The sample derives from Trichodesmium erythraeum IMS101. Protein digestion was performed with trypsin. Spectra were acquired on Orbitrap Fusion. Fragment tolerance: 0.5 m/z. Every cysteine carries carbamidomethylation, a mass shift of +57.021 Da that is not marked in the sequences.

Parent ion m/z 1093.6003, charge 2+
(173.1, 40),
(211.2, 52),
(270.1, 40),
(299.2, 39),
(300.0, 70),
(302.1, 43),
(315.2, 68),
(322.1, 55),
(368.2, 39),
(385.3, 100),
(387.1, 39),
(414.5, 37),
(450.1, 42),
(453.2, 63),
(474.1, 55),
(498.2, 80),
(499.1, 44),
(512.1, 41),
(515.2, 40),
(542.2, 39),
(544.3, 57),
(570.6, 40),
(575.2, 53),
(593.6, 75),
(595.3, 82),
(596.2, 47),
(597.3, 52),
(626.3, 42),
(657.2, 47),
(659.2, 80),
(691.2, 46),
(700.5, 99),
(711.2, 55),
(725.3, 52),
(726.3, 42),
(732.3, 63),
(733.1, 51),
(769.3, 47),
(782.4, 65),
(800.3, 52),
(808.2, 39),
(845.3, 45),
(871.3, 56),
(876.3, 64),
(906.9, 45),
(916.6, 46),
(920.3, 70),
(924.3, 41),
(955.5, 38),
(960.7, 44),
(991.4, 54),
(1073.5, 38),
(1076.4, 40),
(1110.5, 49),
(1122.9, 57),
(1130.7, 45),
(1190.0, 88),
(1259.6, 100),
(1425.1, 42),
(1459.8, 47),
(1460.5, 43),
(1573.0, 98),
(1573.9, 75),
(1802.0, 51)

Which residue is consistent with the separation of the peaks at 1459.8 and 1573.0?
The gap amounts to 113.2; the matching residue is leucine or isoleucine (L/I) at residue mass 113.1.

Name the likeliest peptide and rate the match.
QGEAEVLSLETLSELLSIVR
ID confidence: 0.99

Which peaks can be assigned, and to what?
1259.6 (y11), 700.5 (y6), 1573.0 (y14), 498.2 (b5-NH3), 1573.9 (y14 isotope), 315.2 (b3), 474.1 (y4), 597.3 (b6-NH3), 1459.8 (y13), 916.6 (y8), 1130.7 (y10), 515.2 (b5), 387.1 (y3), 368.2 (b4-H2O)

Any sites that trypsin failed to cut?
No missed cleavages.

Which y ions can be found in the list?
y3, y4, y6, y8, y10, y11, y13 and y14.

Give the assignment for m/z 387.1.
Peak m/z 387.1 -> y3: the last 3 residues (IVR), charge 1+.

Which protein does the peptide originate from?
Uncharacterized protein (Tery_2076, Q113K7), residues 176 to 195.